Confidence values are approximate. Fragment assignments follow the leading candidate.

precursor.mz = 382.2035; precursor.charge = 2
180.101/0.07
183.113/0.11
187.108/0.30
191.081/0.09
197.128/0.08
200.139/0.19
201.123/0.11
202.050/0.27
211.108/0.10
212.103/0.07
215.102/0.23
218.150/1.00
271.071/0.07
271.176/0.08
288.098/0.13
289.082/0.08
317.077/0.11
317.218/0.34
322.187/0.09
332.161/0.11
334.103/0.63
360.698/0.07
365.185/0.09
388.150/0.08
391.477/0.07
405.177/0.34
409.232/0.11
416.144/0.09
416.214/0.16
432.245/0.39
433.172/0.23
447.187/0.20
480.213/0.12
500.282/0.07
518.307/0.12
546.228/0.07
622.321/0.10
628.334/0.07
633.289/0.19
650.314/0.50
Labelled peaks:
- y2 +AK, 218.150
- y3 +V, 317.218
- y4 +D, 432.245
- b2 +VT, 201.123
- b3 +M, 332.161
- b4 +D, 447.187
- y2-H2O, 200.139
- b2-H2O, 183.113
What it could be:
#1 VTMDVAK - probable
Elemental formula: C32H58N8O11S | Bonds covered: 4 of 6 | Protein match: Large ribosomal subunit protein uL1 (rplA, Q8KG18) | Residues: 145-151 | Peptide ends: one end was not made by the enzyme | Order taken from the database: V1-T2, A6-K7

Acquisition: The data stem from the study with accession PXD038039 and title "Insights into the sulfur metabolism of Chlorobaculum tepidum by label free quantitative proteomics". The sample derives from Chlorobaculum tepidum TLS. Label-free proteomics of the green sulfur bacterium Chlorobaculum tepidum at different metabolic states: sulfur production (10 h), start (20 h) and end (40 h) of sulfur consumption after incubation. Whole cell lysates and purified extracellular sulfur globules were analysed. The sample: material: whole cell lysate; time: 40 hours post incubation. Digestion protease: trypsin. Peptides were fragmented with HCD.